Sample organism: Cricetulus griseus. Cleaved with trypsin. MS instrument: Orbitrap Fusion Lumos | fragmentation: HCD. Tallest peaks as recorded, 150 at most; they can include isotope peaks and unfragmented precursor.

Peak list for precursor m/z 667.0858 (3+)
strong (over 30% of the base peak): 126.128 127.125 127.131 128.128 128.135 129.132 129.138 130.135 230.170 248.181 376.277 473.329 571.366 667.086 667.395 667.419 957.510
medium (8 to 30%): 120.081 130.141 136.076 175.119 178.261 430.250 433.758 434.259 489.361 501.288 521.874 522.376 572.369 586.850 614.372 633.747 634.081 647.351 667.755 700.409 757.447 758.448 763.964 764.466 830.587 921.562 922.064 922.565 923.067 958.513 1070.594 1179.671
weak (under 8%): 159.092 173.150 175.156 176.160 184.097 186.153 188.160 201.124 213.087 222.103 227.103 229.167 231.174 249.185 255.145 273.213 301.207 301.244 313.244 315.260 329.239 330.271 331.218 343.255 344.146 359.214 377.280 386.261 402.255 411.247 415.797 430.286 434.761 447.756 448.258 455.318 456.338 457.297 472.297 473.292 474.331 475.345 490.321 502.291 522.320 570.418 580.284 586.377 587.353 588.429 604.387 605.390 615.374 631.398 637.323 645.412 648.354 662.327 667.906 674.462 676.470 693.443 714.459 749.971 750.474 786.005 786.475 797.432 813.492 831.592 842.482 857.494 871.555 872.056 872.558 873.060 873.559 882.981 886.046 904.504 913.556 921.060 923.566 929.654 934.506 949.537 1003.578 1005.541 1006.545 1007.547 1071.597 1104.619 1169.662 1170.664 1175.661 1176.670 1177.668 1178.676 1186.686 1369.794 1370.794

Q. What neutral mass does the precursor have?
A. It is 1998.236 Da, since (m/z − 1.00728) × 3 gives that value.

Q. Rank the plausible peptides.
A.
#1 [+229.1629]-AEAIK[+100.0160]DLVK[+229.1629]PK[+229.1629] - 0.90

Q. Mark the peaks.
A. y1 at 376.28, y2 at 473.33, y3 at 830.59, y3++ at 415.80, y4 at 929.65, y5++ at 521.87, y7++ at 693.44, b1 at 301.21, b2 at 430.25, b3 at 501.29, b4 at 614.37, b5 at 842.48, b6 at 957.51, b7 at 1070.59, b8 at 1169.66, b9++ at 763.96, y2-H2O at 455.32, a1 at 273.21, a2 at 402.26, a3 at 473.29, a4 at 586.38, p+++ at 667.09, LVK[+229.1629] internal at 570.42, tag ion at 230.17, tag reporter at 126.13, tag reporter at 127.13, tag reporter at 127.13, tag reporter at 128.13, tag reporter at 128.14, tag reporter at 129.13, tag reporter at 129.14, tag reporter at 130.14, tag reporter at 130.14, tag ion 13C at 231.17, y1 13C at 377.28, y2 13C at 474.33, b3 13C at 502.29, y5++ 13C at 522.38, b4 13C at 615.37, p+++ 13C at 667.42, p+++ 13C2 at 667.76, b9++ 13C at 764.47, y3 13C at 831.59, b6 13C at 958.51, b7 13C at 1071.60, b8 13C at 1170.66

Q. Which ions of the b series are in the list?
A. b1, b2, b3, b4, b5, b6, b7, b8 and b9.